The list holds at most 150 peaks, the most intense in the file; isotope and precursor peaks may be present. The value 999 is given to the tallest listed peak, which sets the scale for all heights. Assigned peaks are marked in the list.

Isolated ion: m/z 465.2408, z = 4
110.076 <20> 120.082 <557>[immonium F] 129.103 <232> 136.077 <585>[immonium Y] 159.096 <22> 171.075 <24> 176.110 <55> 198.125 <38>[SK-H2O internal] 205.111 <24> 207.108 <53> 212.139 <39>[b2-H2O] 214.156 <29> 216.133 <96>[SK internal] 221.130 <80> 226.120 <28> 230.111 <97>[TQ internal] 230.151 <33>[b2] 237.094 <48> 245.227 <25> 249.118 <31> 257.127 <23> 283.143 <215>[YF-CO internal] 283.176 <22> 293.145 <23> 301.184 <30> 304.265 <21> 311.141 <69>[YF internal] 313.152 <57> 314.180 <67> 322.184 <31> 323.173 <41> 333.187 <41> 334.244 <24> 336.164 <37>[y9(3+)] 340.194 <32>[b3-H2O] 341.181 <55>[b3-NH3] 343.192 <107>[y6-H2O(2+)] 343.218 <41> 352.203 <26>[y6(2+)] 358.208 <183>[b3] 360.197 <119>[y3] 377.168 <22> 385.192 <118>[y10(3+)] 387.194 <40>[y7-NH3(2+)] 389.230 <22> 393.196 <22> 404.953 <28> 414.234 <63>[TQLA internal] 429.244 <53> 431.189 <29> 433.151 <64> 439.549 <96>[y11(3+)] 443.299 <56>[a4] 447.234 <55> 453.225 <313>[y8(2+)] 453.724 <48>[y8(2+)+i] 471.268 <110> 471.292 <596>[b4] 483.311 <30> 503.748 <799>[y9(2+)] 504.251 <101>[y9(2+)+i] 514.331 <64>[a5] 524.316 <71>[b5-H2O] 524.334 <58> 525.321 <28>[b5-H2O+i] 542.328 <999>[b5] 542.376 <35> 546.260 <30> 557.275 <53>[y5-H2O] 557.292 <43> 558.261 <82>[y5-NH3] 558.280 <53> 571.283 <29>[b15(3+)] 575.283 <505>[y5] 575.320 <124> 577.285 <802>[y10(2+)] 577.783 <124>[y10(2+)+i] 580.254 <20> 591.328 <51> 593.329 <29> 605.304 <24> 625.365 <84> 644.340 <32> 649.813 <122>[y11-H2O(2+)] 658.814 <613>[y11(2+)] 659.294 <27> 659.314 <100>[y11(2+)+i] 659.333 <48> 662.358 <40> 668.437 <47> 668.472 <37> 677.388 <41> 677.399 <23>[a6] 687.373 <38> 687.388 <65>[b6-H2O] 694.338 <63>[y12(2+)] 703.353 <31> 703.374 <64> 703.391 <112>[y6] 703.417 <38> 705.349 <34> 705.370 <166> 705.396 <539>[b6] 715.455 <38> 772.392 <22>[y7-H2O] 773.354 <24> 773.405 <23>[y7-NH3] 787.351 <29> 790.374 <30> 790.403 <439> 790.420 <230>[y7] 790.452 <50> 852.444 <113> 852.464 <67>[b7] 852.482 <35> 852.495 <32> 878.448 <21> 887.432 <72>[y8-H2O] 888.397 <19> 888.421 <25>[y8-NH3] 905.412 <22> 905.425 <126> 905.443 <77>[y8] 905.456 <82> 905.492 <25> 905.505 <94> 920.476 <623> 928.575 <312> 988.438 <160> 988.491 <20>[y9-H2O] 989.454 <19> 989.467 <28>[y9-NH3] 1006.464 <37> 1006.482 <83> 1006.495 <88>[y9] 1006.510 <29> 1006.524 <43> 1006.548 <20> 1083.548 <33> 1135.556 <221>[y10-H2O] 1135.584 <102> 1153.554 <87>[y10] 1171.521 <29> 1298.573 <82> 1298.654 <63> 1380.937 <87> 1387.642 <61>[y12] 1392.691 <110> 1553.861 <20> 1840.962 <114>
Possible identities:
1) KTQLAYFTDSKNTGRQ: very high
Molecular formula: C80H128N24O27
Share of listed intensity explained: 63%
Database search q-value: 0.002
Observed mass: 1856.934 Da
Order not shown by the fragments: K1-T2, N12-T13, G14-R15

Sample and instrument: The sample derives from Homo sapiens. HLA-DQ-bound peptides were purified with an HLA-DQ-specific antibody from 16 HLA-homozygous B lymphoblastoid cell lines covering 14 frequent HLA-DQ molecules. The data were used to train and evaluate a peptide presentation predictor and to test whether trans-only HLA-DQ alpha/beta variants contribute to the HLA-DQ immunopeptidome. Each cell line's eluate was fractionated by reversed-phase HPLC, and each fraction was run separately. Conditions of this sample: run type: fraction series; strain: IHW09004; material: HLA-homozygous B lymphoblastoid cells; medium: RPMI with 15% fetal bovine serum and sodium pyruvate; extract: HLA-DQ-bound peptides (SPVL3 antibody affinity eluate); fraction: RP-HPLC fraction 18. Prep note: protease digestion skipped. MS instrument: TripleTOF 5600.